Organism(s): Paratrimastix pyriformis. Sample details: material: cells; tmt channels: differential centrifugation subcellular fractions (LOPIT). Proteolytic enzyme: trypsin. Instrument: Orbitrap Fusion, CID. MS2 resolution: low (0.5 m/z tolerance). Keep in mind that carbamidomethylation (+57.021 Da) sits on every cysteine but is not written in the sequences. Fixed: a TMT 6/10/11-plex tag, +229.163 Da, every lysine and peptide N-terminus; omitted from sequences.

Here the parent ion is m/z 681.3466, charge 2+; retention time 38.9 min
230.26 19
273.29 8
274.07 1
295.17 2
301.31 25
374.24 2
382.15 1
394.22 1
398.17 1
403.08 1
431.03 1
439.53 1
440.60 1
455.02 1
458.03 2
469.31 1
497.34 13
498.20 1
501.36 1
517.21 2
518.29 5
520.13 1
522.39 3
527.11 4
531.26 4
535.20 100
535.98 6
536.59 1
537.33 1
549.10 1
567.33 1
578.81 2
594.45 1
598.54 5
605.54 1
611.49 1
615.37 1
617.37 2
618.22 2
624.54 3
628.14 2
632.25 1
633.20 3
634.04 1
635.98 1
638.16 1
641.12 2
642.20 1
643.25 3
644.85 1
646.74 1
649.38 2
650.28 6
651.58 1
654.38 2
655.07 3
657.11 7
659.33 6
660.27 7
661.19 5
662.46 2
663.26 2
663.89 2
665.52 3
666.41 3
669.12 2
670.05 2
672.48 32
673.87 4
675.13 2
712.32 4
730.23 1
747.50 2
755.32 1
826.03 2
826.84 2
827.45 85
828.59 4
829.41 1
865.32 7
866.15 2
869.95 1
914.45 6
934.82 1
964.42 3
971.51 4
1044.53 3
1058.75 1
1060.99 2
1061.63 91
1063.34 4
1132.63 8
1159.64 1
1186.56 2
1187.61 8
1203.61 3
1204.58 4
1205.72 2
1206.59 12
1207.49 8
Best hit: APVTNDSGSER, 0.99
Elemental formula: C52[13C]4H93N16[15N]O22
Calculated mass: 1360.6786 Da
Precursor error: +0.1 ppm
Explained intensity: 67%
Backbone bonds with an ion: 8 of 10
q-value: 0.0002
Source protein: E3 ubiquitin-protein ligase (PAPYR_3188, A0ABQ8UN07)
Protein positions: 3857-3867
Peak identities: 273.29: a(1), 301.31: b(1), 497.34: b(3), 498.20: b(3) M+1, 518.29: y(5)-NH3, 531.26: y(10)++, 535.20: y(5), 633.20: y(6)-NH3, 634.04: y(6)-NH3 M+1, 650.28: y(6), 672.48: precursor-H2O++, 712.32: b(5), 827.45: b(6), 828.59: b(6) M+1, 865.32: y(8), 866.15: y(8) M+1, 914.45: b(7), 964.42: y(9), 971.51: b(8), 1044.53: y(10)-NH3, 1061.63: y(10), 1187.61: b(10)